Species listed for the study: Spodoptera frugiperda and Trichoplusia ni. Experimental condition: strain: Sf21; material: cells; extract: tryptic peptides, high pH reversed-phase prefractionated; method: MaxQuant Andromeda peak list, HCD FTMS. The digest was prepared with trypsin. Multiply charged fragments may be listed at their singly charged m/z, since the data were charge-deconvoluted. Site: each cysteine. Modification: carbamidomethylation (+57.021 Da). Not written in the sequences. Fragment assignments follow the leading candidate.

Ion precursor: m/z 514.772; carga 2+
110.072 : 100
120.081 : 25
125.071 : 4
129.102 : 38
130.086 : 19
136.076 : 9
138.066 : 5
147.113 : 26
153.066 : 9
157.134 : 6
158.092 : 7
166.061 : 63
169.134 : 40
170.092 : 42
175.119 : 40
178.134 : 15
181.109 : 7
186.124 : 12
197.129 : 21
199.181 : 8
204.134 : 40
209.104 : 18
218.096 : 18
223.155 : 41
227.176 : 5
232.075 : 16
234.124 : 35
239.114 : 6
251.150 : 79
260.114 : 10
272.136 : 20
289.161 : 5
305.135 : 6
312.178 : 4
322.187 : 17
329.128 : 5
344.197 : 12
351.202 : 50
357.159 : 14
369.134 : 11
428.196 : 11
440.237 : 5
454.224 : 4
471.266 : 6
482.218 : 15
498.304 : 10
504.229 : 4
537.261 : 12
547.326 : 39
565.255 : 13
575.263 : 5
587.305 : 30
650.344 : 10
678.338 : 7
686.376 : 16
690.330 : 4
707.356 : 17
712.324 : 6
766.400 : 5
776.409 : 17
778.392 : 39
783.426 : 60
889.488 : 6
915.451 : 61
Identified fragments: 147.113 -> y1; 204.134 -> y2; 351.202 -> y3; 547.326 -> y5; 707.356 -> y6; 778.392 -> y7; 915.451 -> y8; 251.150 -> b2; 322.187 -> b3; 482.218 -> b4; 678.338 -> b6; 129.102 -> y1-H2O; 130.086 -> y1-NH3; 186.124 -> y2-H2O; 690.330 -> y6-NH3; 223.155 -> a2; 454.224 -> a4; 650.344 -> a6; 169.134 -> int PV-CO; 181.109 -> int HA-CO; 197.129 -> int PV; 209.104 -> int HA; 232.075 -> int AC; 329.128 -> int ACP; 344.197 -> int PVF; 357.159 -> int CPV; 369.134 -> int HAC; 428.196 -> int ACPV; 504.229 -> int CPVF; 110.072 -> imm(H); 120.081 -> imm(F)
Candidates:
  IHACPVFGK, very strong
Mods: only the fixed ones
Share of listed intensity explained: 61%
Bonds covered: 7 of 8
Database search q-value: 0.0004
Stretches of unproven order: P5-V6